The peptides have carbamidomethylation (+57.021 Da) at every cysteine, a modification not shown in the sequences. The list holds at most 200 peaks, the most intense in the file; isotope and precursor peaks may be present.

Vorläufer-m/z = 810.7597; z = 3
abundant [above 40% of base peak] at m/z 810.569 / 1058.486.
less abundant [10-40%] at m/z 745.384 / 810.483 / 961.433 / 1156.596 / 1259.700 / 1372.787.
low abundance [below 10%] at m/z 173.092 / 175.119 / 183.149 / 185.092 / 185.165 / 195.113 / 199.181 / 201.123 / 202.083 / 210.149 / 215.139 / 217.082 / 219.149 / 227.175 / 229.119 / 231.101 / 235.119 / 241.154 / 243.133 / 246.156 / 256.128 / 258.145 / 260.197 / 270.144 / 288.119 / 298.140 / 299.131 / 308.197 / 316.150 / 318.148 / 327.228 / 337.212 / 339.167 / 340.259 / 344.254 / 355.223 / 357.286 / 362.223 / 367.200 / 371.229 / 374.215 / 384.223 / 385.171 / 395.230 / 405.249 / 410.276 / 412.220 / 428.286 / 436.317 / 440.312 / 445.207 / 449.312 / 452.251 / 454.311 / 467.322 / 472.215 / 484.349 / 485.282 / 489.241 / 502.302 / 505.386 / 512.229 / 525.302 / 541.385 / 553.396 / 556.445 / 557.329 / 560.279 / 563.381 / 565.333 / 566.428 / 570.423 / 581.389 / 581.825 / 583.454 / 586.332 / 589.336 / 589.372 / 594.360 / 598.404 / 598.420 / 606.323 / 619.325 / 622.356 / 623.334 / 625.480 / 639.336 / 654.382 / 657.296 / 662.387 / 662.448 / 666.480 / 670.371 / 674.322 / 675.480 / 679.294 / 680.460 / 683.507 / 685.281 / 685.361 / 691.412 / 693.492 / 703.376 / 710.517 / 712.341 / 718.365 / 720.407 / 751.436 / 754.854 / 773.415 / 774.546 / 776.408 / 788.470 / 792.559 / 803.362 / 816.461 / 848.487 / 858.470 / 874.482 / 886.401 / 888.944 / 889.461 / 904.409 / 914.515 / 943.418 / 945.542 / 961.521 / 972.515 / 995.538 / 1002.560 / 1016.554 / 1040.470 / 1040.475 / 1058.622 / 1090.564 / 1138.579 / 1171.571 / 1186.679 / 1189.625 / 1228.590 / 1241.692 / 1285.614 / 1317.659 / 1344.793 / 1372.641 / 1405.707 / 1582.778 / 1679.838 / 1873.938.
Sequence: SVKLEPPPPLSGGLPGTENADQAR (almost certain, 99%)
Chemical formula: C105H172N30O36 | Mass error: +0.9 ppm | Share of listed intensity explained: 47% | Bond coverage: 20 of 23 | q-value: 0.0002 | Order not shown by the fragments: S1-L4
Peaks accounted for: 175.119 is y1, 195.113 is int(PP), 201.123 is int(LS), 202.083 is int(SGG), 215.139 is int(LE-CO), 243.133 is int(LE), 246.156 is y2, 256.128 is int(PGT), 258.145 is int(LSG), 288.119 is int(GTE), 308.197 is int(PPL), 371.229 is int(KLE), 374.215 is y3, 385.171 is int(PGTE), 395.230 is int(PPLS), 405.249 is int(PPPL), 410.276 is b4-H2O, 412.220 is int(PLSGG), 428.286 is b4, 452.251 is int(PPLSG), 472.215 is y4-NH3, 489.241 is y4, 502.302 is int(PPPPL), 525.302 is int(PLSGGL), 557.329 is b5, 560.279 is y5, 589.336 is int(PPPPLS), 654.382 is b6, 657.296 is y6-NH3, 674.322 is y6, 751.436 is b7, 803.362 is y7, 848.487 is b8, 886.401 is y8-H2O, 888.944 is y18++, 904.409 is y8, 943.418 is y9-H2O, 945.542 is b9, 961.433 is y9, 1040.475 is y10-H2O, 1058.486 is y10, 1058.622 is b10, 1171.571 is y11, 1228.590 is y12, 1241.692 is b13-H2O, 1259.700 is b13, 1285.614 is y13, 1344.793 is a14, 1372.641 is y14, 1372.787 is b14, 1582.778 is y16, 1679.838 is y17, 1873.938 is y19

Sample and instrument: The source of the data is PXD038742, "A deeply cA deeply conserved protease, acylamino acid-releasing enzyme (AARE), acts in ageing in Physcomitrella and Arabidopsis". Sample details: organism: Physcomitrella patens. Digestion protease: trypsin. MS used: Q Exactive.